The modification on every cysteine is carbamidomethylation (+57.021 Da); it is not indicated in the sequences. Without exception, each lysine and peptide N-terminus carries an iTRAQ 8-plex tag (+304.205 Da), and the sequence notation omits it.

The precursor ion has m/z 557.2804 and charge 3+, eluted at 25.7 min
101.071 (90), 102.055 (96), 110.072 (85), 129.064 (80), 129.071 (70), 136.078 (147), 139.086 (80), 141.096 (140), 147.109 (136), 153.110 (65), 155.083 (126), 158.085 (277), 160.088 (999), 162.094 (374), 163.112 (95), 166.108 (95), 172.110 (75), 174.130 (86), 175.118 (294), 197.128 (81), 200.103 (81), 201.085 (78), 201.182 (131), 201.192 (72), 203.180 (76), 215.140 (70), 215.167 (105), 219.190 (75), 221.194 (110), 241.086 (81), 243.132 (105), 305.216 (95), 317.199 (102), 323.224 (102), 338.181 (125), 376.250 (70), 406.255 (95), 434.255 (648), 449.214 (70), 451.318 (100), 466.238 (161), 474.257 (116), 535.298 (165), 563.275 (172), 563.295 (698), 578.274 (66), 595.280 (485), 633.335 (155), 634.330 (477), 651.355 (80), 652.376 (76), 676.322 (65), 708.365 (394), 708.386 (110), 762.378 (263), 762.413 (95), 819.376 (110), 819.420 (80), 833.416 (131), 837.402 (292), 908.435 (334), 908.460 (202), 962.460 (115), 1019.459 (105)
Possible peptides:
- EEAQAEIEQYR, almost certain
Precursor mass error: -4.1 ppm | Matched intensity: 50% | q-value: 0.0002 | Protein match: V-type proton ATPase subunit G 1 (Atp6v1g1, Q9CR51) | Position in protein: 38-48 | Observed mass: 1668.819 Da | Order not shown by the fragments: none
Assignments:
mz,ion
101.071,imm(Q)
102.055,imm(E)
136.078,imm(Y)
175.118,y1
200.103,int AQ
201.085,int EA
243.132,int EI
338.181,y2
406.255,a1
434.255,b1
449.214,y3-NH3
466.238,y3
535.298,a2
563.295,b2
595.280,y4
634.330,b3
708.365,y5
762.378,b4
833.416,b5
837.402,y6
908.435,y7
962.460,b6
1019.459,y8-NH3

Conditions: Organism: Mus musculus. The sample: material: cultured fibroblast cells; time: 24 h treatment; medium: DMEM with 10% fetal bovine serum; mixed in run: normal NIH-3T3 and Ras-transformed NIH-3T3 cells treated with vehicle (DMSO), geldanamycin, PU-H71 or pochoxime A. Digestion was done with trypsin. Which instrument? TripleTOF 5600.